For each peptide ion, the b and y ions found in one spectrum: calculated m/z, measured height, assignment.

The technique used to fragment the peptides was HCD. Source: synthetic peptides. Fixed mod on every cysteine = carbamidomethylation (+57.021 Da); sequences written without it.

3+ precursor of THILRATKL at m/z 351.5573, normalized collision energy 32
132.102 (45)[y1] 239.114 (100)[b2]
260.197 (9)[y2] 294.695 (3)[y5^2+]
311.195 (10)[b5^2+] 346.714 (26)[b6^2+]
351.237 (18)[y6^2+] 352.198 (20)[b3]
361.245 (2)[y3] 397.238 (8)[b7^2+]
407.779 (18)[y7^2+] 432.282 (3)[y4]
461.285 (5)[b8^2+] 465.282 (2)[b4]
476.309 (10)[y8^2+] 588.383 (38)[y5]
621.383 (2)[b5] 692.420 (5)[b6]
701.467 (71)[y6] 793.468 (3)[b7]
814.551 (12)[y7]

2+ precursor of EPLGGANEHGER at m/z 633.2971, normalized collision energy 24
175.119 (28)[y1] 227.103 (8)[b2]
361.183 (43)[y3] 435.197 (10)[y8^2+]
463.707 (68)[y9^2+] 498.242 (56)[y4]
520.249 (77)[y10^2+] 525.267 (8)[b6]
568.776 (100)[y11^2+] 627.284 (25)[y5]
741.327 (58)[y6] 768.352 (9)[b8]
812.365 (11)[y7] 869.386 (32)[y8]
926.407 (100)[y9] 1039.492 (49)[y10]

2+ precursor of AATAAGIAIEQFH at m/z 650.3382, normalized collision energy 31
143.081 (20)[b2] 156.077 (29)[y1]
244.129 (59)[b3] 303.145 (37)[y2]
315.166 (39)[b4] 386.203 (16)[b5]
429.229 (2)[y7^2+] 431.204 (24)[y3]
443.225 (21)[b6] 556.309 (10)[b7]
560.246 (41)[y4] 627.346 (7)[b8]
673.330 (44)[y5] 744.367 (100)[y6]
857.452 (25)[y7] 914.473 (85)[y8]
985.510 (54)[y9] 1056.547 (17)[y10]
1157.595 (5)[y11]